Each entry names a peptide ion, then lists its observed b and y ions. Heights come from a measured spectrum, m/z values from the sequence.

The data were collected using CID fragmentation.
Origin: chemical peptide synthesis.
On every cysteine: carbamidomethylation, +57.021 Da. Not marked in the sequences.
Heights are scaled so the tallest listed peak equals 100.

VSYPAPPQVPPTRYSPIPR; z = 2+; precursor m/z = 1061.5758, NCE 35
<pre>
* 350.171 = 13.9% "b3"
* 385.256 = 2.9% "y3"
* 447.224 = 4.5% "b4"
* 482.309 = 15.4% "y4"
* 518.261 = 6.2% "b5"
* 543.806 = 11.0% "y9 2+"
* 569.341 = 17.3% "y5"
* 592.333 = 13.3% "y10 2+"
* 615.314 = 4.4% "b6"
* 712.366 = 4.7% "b7"
* 732.404 = 27.2% "y6"
* 754.423 = 13.3% "y13 2+"
* 777.409 = 7.2% "b14 2+"
* 802.949 = 100.0% "y14 2+"
* 838.468 = 11.8% "y15 2+"
* 840.425 = 18.4% "b8"
* 869.452 = 12.6% "b16 2+"
* 886.994 = 85.6% "y16 2+"
* 888.505 = 23.5% "y7"
* 925.994 = 8.5% "b17 2+"
* 939.493 = 43.3% "b9"
* 968.526 = 64.9% "y17 2+"
* 974.520 = 22.4% "b18 2+"
* 989.553 = 12.0% "y8"
* 1012.042 = 19.6% "y18 2+"
* 1036.546 = 10.6% "b10"
* 1086.605 = 4.0% "y9"
* 1133.599 = 3.0% "b11"
* 1183.658 = 72.1% "y10"
* 1234.647 = 5.7% "b12"
* 1282.727 = 9.3% "y11"
* 1390.748 = 10.3% "b13"
* 1410.785 = 2.1% "y12"
* 1507.838 = 13.5% "y13"
* 1553.811 = 10.9% "b14"
* 1604.891 = 20.4% "y14"
* 1640.843 = 19.4% "b15"
* 1675.928 = 3.2% "y15"
* 1772.981 = 5.6% "y16"
* 1850.980 = 31.8% "b17"
* 1948.033 = 11.1% "b18"
</pre>

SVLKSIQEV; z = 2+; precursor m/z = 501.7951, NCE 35
<pre>
* 187.108 = 37.7% "b2"
* 247.129 = 17.2% "y2"
* 258.163 = 1.9% "b5 2+"
* 300.192 = 13.3% "b3"
* 375.187 = 18.4% "y3"
* 378.734 = 4.7% "b7 2+"
* 408.745 = 13.1% "y7 2+"
* 428.287 = 21.1% "b4"
* 443.256 = 84.4% "b8 2+"
* 458.279 = 8.8% "y8 2+"
* 488.271 = 2.8% "y4"
* 515.319 = 2.5% "b5"
* 575.304 = 22.6% "y5"
* 628.403 = 23.8% "b6"
* 703.398 = 23.4% "y6"
* 756.461 = 76.1% "b7"
* 816.483 = 100.0% "y7"
* 885.504 = 48.3% "b8"
* 915.551 = 0.1% "y8"
</pre>

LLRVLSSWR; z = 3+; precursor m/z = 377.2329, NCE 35
<pre>
* 175.119 = 7.1% "y1"
* 181.103 = 1.0% "y2 2+"
* 192.142 = 1.3% "b3 2+"
* 224.619 = 9.4% "y3 2+"
* 227.175 = 24.4% "b2"
* 241.676 = 4.9% "b4 2+"
* 268.135 = 19.0% "y4 2+"
* 298.218 = 56.8% "b5 2+"
* 324.677 = 4.1% "y5 2+"
* 341.734 = 21.4% "b6 2+"
* 361.198 = 24.5% "y2"
* 383.277 = 9.9% "b3"
* 385.250 = 1.1% "b7 2+"
* 448.230 = 42.3% "y3"
* 452.262 = 89.7% "y7 2+"
* 478.290 = 2.3% "b8 2+"
* 482.345 = 19.8% "b4"
* 508.804 = 100.0% "y8 2+"
* 535.262 = 95.3% "y4"
* 595.429 = 17.4% "b5"
* 648.346 = 2.6% "y5"
* 682.461 = 4.6% "b6"
* 747.415 = 0.4% "y6"
* 769.493 = 0.4% "b7"
</pre>

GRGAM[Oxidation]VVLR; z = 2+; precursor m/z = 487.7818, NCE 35
<pre>
* 175.119 = 50.5% "y1"
* 214.130 = 70.1% "b2"
* 245.116 = 20.5% "b5 2+"
* 271.151 = 12.2% "b3"
* 288.203 = 14.9% "y2"
* 294.650 = 6.2% "b6 2+"
* 317.191 = 8.6% "y5 2+"
* 342.188 = 8.3% "b4"
* 344.184 = 22.4% "b7 2+"
* 381.221 = 9.0% "y7 2+"
* 387.271 = 36.2% "y3"
* 400.726 = 14.2% "b8 2+"
* 459.271 = 47.3% "y8 2+"
* 588.292 = 33.7% "b6"
* 633.375 = 13.0% "y5"
* 687.361 = 28.2% "b7"
* 704.412 = 3.0% "y6"
* 761.434 = 100.0% "y7"
* 800.445 = 58.1% "b8"
</pre>

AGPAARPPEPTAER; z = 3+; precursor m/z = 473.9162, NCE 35
<pre>
* 175.119 = 4.6% "y1"
* 188.103 = 0.4% "y3 2+"
* 226.119 = 6.0% "b3"
* 287.153 = 11.6% "y5 2+"
* 297.156 = 13.0% "b4"
* 304.162 = 4.8% "y2"
* 311.177 = 1.0% "b7 2+"
* 359.703 = 0.8% "b8 2+"
* 368.193 = 8.9% "b5"
* 375.199 = 11.1% "y3"
* 400.201 = 2.2% "y7 2+"
* 424.225 = 15.5% "b9 2+"
* 448.727 = 8.8% "y8 2+"
* 476.246 = 0.1% "y4"
* 523.275 = 1.6% "b11 2+"
* 524.294 = 6.2% "b6"
* 526.778 = 33.5% "y9 2+"
* 558.793 = 2.2% "b12 2+"
* 562.296 = 100.0% "y10 2+"
* 573.299 = 17.6% "y5"
* 597.815 = 40.6% "y11 2+"
* 621.347 = 0.1% "b7"
* 623.315 = 2.5% "b13 2+"
* 646.341 = 38.9% "y12 2+"
* 674.852 = 4.5% "y13 2+"
* 702.342 = 1.2% "y6"
* 718.399 = 0.9% "b8"
* 799.394 = 1.2% "y7"
* 847.442 = 4.7% "b9"
* 896.447 = 0.6% "y8"
</pre>

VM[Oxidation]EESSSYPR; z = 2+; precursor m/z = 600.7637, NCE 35
<pre>
* 175.119 = 1.0% "y1"
* 247.111 = 19.0% "b2"
* 272.172 = 22.3% "y2"
* 305.153 = 0.2% "y5 2+"
* 376.154 = 8.6% "b3"
* 413.190 = 0.2% "y7 2+"
* 435.235 = 12.3% "y3"
* 505.196 = 12.2% "b4"
* 522.267 = 11.0% "y4"
* 551.229 = 25.3% "y9 2+"
* 592.228 = 23.2% "b5"
* 609.299 = 16.6% "y5"
* 679.260 = 2.0% "b6"
* 696.331 = 38.9% "y6"
* 766.292 = 2.4% "b7"
* 825.374 = 25.7% "y7"
* 929.356 = 8.2% "b8"
* 954.416 = 100.0% "y8"
* 1026.408 = 0.6% "b9"
* 1101.452 = 2.1% "y9"
</pre>

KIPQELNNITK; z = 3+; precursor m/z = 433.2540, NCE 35
<pre>
* 147.113 = 14.6% "y1"
* 170.123 = 0.5% "b3 2+"
* 181.126 = 1.2% "y3 2+"
* 234.152 = 9.2% "b4 2+"
* 242.186 = 24.6% "b2"
* 248.160 = 16.3% "y2"
* 295.169 = 5.7% "y5 2+"
* 298.674 = 20.2% "b5 2+"
* 339.239 = 5.7% "b3"
* 351.711 = 21.3% "y6 2+"
* 355.216 = 86.7% "b6 2+"
* 361.245 = 13.1% "y3"
* 416.232 = 21.9% "y7 2+"
* 467.298 = 10.9% "b4"
* 469.259 = 8.6% "b8 2+"
* 475.287 = 16.1% "y4"
* 480.261 = 18.0% "y8 2+"
* 525.801 = 16.9% "b9 2+"
* 528.788 = 54.5% "y9 2+"
* 576.325 = 45.2% "b10 2+"
* 585.330 = 6.6% "y10 2+"
* 589.330 = 100.0% "y5"
* 596.340 = 46.6% "b5"
* 702.414 = 21.7% "y6"
* 709.424 = 21.2% "b6"
* 823.467 = 0.6% "b7"
* 831.457 = 6.9% "y7"
* 937.510 = 1.4% "b8"
* 1050.594 = 0.1% "b9"
</pre>